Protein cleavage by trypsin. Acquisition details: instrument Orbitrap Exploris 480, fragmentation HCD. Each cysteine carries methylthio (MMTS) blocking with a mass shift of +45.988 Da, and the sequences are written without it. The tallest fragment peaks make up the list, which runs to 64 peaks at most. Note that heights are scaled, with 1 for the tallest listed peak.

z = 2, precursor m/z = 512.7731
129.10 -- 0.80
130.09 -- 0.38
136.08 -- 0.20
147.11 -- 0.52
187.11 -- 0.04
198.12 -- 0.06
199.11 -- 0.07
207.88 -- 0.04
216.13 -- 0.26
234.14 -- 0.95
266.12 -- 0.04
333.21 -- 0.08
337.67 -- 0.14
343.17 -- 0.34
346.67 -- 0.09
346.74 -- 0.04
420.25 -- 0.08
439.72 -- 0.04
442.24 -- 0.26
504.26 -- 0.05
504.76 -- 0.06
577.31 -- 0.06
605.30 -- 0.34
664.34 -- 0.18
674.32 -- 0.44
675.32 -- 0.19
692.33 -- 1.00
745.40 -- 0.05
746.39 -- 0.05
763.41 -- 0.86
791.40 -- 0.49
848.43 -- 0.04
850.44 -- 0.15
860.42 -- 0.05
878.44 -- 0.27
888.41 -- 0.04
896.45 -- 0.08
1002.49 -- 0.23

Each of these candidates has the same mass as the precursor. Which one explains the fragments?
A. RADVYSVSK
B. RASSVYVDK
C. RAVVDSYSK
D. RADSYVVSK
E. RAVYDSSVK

A, that is, RADVYSVSK.

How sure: very strong, 99%
Fragment ions:
mz,ion
147.11,y1 +K
234.14,y2 +S
333.21,y3 +V
420.25,y4 +S
343.17,b3 +RAD
442.24,b4 +V
605.30,b5 +Y
692.33,b6 +S
346.67,b6^2
791.40,b7 +V
878.44,b8 +S
439.72,b8^2
129.10,y1-H2O
130.09,y1-NH3
216.13,y2-H2O
850.44,y8-H2O
674.32,b6-H2O
337.67,b6-H2O^2
860.42,b8-H2O
577.31,a5
664.34,a6
763.41,a7
504.26,precursor-NH3^2
187.11,int SV
136.08,Imm-Y